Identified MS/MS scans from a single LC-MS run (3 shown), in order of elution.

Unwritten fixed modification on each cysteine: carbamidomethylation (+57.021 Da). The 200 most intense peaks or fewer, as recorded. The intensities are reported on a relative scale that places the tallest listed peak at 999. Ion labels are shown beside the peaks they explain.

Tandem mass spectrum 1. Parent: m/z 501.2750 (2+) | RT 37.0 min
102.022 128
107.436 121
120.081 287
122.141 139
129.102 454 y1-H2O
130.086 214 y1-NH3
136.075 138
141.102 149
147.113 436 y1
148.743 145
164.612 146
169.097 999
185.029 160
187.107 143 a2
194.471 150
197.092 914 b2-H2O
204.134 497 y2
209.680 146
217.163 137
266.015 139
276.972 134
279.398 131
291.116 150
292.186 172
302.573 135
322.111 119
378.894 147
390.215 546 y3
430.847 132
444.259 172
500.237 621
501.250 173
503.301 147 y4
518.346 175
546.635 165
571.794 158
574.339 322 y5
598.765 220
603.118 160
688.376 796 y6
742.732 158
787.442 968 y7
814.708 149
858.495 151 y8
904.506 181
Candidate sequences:
* [Acetyl]-TAVNALWGK (99%)
Modified residues: acetylation on the N-terminus
Formula: C46H72N12O13
Backbone bonds with an ion: 8 of 8
Organism: Homo sapiens

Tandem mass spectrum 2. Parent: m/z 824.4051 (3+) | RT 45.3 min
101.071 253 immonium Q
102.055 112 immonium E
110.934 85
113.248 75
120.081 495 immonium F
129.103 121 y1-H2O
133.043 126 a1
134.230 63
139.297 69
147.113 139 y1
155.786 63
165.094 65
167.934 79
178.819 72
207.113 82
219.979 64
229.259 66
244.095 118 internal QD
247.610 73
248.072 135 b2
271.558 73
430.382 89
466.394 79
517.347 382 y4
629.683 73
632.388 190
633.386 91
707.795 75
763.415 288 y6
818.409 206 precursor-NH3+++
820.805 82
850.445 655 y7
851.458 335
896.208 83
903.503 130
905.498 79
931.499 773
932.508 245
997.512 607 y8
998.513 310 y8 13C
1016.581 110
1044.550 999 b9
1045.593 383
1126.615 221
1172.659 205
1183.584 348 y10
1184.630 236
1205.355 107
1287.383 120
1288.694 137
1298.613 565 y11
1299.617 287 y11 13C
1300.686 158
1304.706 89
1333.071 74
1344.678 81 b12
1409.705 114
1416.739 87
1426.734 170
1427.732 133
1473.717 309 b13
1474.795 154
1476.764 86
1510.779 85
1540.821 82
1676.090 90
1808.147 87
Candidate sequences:
* CSVIRDSLLQDGEFSMDLRTK picked at isotope +1 (90%)
Modified residues: only the fixed ones
Formula: C103H172N30O36S2
Backbone bonds with an ion: 10 of 20
Organism: Homo sapiens

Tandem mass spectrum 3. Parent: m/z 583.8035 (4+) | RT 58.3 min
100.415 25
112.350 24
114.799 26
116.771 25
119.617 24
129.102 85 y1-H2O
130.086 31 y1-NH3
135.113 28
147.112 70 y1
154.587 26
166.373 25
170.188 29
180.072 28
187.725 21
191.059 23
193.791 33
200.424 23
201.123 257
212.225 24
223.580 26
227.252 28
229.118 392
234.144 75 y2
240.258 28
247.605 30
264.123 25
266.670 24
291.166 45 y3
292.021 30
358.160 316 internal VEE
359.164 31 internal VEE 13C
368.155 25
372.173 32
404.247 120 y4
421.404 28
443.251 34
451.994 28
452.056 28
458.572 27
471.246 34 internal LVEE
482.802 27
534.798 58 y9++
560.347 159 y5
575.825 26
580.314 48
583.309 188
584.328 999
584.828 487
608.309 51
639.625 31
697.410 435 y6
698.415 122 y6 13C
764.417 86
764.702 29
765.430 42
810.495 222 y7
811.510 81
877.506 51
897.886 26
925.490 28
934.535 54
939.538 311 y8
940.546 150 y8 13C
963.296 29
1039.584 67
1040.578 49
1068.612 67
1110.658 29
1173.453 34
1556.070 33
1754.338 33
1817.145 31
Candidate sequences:
* MNVDHEVNLLVEEIHRLGSK (90%)
Modified residues: none
Formula: C100H166N30O32S
Backbone bonds with an ion: 9 of 19
Organism: Homo sapiens

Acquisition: organism=Homo sapiens. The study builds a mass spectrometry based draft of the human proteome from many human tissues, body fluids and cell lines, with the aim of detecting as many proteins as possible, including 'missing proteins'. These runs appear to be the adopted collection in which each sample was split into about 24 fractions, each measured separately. Proteins were cut into peptides with trypsin. How were the ions fragmented? By HCD.